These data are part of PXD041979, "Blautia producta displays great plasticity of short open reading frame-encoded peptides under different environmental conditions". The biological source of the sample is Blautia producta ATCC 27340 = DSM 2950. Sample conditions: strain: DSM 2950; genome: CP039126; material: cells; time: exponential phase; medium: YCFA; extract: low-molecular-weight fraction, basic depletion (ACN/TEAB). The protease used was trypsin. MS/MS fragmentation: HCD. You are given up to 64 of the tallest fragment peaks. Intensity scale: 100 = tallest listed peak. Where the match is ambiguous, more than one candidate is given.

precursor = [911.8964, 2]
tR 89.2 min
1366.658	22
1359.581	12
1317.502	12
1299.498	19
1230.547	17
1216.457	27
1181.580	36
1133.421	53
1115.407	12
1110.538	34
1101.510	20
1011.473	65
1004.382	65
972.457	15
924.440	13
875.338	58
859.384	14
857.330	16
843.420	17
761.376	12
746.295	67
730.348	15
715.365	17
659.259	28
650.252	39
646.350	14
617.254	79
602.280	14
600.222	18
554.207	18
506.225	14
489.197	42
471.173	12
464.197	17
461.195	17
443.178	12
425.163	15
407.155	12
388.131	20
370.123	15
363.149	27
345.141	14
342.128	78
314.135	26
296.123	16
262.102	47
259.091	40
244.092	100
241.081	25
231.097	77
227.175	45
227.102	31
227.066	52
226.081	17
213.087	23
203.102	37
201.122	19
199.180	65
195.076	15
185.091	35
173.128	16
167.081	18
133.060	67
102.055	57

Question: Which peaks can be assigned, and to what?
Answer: 133.060 is y1 +N, 262.102 is y2 +E, 363.149 is y3 +T, 464.197 is y4 +T, 227.175 is b2 +IL, 715.365 is b6, 843.420 is b7 +Q, 972.457 is b8 +E, 1101.510 is b9 +E, 1230.547 is b10 +E, 1359.581 is b11 +E, 244.092 is y2-H2O, 345.141 is y3-H2O, 199.180 is a2, 342.128 is internal PED, 370.123 is internal EEE-H2O, 388.131 is internal EEE, 489.197 is internal PEDF, 617.254 is internal PEDFQ, 746.295 is internal PEDFQE, 102.055 is immonium E

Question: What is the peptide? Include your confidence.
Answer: ILPEDFQEEEETTEN
P(correct): 99%